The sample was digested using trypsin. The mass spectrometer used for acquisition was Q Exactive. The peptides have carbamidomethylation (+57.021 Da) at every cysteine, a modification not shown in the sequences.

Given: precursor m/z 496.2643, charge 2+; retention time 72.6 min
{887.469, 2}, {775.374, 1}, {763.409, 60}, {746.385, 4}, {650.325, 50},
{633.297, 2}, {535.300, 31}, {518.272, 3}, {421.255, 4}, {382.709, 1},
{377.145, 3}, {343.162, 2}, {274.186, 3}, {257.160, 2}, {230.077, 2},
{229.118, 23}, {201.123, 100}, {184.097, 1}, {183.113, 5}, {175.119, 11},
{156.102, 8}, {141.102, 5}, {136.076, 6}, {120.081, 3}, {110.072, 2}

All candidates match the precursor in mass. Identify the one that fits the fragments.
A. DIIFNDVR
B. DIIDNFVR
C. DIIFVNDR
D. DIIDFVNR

B
Tally of matched b and y ions: 5 for A, 7 for B, 4 for C and 5 for D.

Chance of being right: 99%
Interpreted peaks: {"y1": 175.12, "y2": 274.19, "y3": 421.26, "y4": 535.30, "y5": 650.33, "y6": 763.41, "b2": 229.12, "y2-NH3": 257.16, "y4-NH3": 518.27, "y5-NH3": 633.30, "y6-NH3": 746.39, "a2": 201.12, "DN internal": 230.08, "IDN internal": 343.16, "DNF internal": 377.15, "immonium F": 120.08}